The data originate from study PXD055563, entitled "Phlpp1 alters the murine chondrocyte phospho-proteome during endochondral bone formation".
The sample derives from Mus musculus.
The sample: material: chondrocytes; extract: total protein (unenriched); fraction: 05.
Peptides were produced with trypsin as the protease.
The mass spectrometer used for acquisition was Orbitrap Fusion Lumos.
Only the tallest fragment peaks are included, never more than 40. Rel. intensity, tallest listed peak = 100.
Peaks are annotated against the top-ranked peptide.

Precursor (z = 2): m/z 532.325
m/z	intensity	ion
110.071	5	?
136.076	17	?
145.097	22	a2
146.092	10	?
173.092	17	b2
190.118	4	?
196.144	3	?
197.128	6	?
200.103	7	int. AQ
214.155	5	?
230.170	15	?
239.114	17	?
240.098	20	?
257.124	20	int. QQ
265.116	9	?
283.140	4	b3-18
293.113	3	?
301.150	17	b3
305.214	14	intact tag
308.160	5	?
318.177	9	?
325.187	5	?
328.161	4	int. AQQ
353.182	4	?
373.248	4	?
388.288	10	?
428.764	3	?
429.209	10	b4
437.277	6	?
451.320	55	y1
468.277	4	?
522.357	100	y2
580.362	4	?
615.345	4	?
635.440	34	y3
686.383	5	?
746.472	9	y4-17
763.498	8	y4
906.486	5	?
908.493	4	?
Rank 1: TAQQIAK[TMTpro] - confident
Modified residues: a TMTpro tag on K7
Chemical formula: C40[13C]7H83N11[15N]2O14
Monoisotopic mass: 1062.6358 Da
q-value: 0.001
Measured neutral mass: 1062.635 Da
Order not fixed by the main ion series: T1-A2